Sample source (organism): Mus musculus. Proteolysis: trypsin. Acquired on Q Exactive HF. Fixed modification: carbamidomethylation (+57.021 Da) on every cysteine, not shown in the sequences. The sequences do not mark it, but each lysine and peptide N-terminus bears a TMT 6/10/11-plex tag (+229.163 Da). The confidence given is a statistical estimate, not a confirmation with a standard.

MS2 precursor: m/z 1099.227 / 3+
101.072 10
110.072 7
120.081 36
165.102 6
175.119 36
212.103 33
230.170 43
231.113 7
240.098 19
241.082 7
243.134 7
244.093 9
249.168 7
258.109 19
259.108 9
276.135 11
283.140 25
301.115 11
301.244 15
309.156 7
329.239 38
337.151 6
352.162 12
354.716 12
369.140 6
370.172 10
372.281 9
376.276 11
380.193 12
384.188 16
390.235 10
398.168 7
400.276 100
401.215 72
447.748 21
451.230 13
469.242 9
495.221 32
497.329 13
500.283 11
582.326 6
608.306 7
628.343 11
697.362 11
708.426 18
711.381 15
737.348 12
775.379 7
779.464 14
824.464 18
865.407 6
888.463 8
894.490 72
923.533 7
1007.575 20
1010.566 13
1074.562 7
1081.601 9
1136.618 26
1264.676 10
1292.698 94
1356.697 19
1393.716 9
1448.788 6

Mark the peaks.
{"imm Q": 101.072, "imm F": 120.081, "y1+": 175.119, "int. PN": 212.103, "cleaved tag": 230.170, "int. EQ-H2O": 240.098, "int. LE": 243.134, "int. QD": 244.093, "int. EQ": 258.109, "int. FQ": 276.135, "int. PNA": 283.140, "int. NAD": 301.115, "a1+": 301.244, "int. PPN": 309.156, "b1+": 329.239, "int. PNAS": 370.172, "a2+": 372.281, "int. APPN": 380.193, "y3-NH3+": 384.188, "int. PNAD": 398.168, "b2+": 400.276, "y3+": 401.215, "int. PNASV": 469.242, "int. PPNAD": 495.221, "b3+": 497.329, "y4+": 500.283, "int. PNASVI": 582.326, "int. PPNADL": 608.306, "y5+": 628.343, "b5+": 708.426, "y6-CH4SO+": 711.381, "y6+": 775.379, "b6+": 779.464, "y7-CH4SO+": 824.464, "y7+": 888.463, "b7+": 894.490, "y8-CH4SO+": 923.533, "b8+": 1007.575, "y9-CH4SO+": 1010.566, "y9+": 1074.562, "y10-CH4SO+": 1081.601, "b9+": 1136.618, "b10+": 1264.676, "y12-CH4SO+": 1292.698, "y12+": 1356.697, "b11+": 1393.716, "y14-CH4SO+": 1448.788}

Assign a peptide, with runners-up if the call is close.
1) VAPPNADLEQEFQDGVPNASVIM(ox)QVPER (99%)